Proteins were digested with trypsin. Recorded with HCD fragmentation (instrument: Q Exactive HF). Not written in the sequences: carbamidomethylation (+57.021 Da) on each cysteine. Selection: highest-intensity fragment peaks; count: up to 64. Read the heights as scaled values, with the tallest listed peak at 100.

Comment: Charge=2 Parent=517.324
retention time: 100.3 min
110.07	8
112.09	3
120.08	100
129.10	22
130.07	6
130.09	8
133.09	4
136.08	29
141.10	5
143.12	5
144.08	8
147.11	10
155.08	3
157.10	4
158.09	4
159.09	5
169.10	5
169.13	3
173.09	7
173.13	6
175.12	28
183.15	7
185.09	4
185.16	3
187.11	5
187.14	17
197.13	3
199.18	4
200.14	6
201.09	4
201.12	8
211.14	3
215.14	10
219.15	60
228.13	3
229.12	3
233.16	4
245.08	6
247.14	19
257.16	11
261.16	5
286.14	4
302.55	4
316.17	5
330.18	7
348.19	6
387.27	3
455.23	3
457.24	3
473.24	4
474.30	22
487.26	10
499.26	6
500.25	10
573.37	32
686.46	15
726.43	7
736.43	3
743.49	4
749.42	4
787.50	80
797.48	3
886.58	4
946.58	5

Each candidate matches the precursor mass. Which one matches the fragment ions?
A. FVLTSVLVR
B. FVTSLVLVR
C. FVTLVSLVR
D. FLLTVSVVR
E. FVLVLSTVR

Option: C; peptide: FVTLVSLVR.

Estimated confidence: 0.99
Explained peaks: {"112.09": "imm(R-17)", "120.08": "imm(F)", "158.09": "y1-17", "169.10": "internal VS-18", "173.13": "internal VT-28", "175.12": "y1", "187.11": "internal VS", "187.14": "internal TL-28", "197.13": "internal TL-18", "201.12": "internal VT", "215.14": "internal TL", "219.15": "a2", "247.14": "b2", "257.16": "y2-17", "330.18": "b3-18", "348.19": "b3", "387.27": "y3", "474.30": "y4", "573.37": "y5", "686.46": "y6", "787.50": "y7", "886.58": "y8"}